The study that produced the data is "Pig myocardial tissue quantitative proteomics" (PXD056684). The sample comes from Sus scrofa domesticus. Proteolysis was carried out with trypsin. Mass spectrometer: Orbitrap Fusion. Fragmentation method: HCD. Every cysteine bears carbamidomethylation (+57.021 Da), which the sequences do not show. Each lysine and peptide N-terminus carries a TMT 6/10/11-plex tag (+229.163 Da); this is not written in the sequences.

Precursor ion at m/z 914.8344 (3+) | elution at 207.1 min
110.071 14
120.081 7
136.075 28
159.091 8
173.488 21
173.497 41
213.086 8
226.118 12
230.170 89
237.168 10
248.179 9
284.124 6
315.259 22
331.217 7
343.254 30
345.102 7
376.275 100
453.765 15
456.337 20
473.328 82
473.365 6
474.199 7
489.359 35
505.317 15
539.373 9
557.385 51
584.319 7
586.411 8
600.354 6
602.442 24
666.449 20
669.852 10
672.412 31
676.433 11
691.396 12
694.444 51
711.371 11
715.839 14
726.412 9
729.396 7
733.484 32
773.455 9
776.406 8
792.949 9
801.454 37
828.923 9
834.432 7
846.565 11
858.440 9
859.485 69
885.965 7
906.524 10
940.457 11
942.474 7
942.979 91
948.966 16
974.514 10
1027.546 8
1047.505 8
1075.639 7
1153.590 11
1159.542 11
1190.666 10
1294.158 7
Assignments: 376.28 is y(1), 489.36 is y(2), 602.44 is y(3), 733.48 is y(4), 846.57 is y(5), 1075.64 is y(7), 1190.67 is y(8), 343.25 is b(1), 456.34 is b(2), 557.39 is b(3), 694.44 is b(4), 906.52 is b(6), 453.77 is b(6)^2+, 584.32 is b(8)^2+, 669.85 is b(10)^2+, 834.43 is b(13)^2+, 948.97 is b(15)^2+, 539.37 is b(3)-18, 676.43 is b(4)-18, 711.37 is b(11)-18^2+, 940.46 is b(15)-17^2+, 315.26 is a(1), 666.45 is a(4), 213.09 is internal PN(deam), 345.10 is internal DND, 474.20 is internal PN(deam)FN, 110.07 is imm(H), 120.08 is imm(F), 230.17 is tag ion
Shortlist: {"IITHPN(deam)FNGNTLDNDIMLIK": "strong, 95%"}
Mods: deamidation on N6; Chemical formula: C117[13C]8H202N28[15N]2O36S; Mass error: -0.5 ppm; Share of listed intensity explained: 50%; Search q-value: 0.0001; Observed mass: 2741.481 Da